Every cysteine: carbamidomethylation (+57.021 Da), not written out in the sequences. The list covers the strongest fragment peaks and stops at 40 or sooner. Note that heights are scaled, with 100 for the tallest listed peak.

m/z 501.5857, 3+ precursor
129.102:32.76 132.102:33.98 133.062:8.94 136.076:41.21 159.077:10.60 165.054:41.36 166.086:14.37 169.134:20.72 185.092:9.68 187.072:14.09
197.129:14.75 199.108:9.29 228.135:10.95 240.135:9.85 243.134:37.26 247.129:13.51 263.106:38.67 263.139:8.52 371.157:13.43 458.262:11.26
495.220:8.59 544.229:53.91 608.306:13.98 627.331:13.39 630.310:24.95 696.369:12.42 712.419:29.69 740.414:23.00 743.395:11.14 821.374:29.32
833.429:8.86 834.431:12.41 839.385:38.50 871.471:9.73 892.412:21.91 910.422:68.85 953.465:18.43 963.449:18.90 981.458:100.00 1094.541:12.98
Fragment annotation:
b7+	839.385
b8+	910.422
b9+	981.458
b10+	1094.541
b7-H2O+	821.374
b8-H2O+	892.412
b9-H2O+	963.449
a9+	953.465
immonium Y	136.076
Call: EMHRVADAAINIY
Confidence: 90%
Runners-up: none
Theoretical neutral mass: 1501.7347 Da
Error: +0.3 ppm
Explained intensity: 38%
Backbone bonds with an ion: 4 of 12
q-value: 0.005
Species: Caenorhabditis elegans
Observed mass: 1501.735 Da
Order not shown by the fragments: E1-D7, N11-Y13

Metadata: Organism(s): Caenorhabditis elegans. Sample conditions: strain: syp-4::ha(ie29); gfp::cosa-1(meIs8); genotype: HA-tagged SYP-4, GFP-tagged COSA-1; material: meiotic nuclei from germline; time: young adult (48 hours after L1); medium: peptone-enriched nematode growth medium with E. coli OP50; treatment: bait: anti-HA antibody (SYP-4::HA); extract: anti-HA immunoprecipitation, in-gel digestion. Enzyme used for proteolysis: chymotrypsin.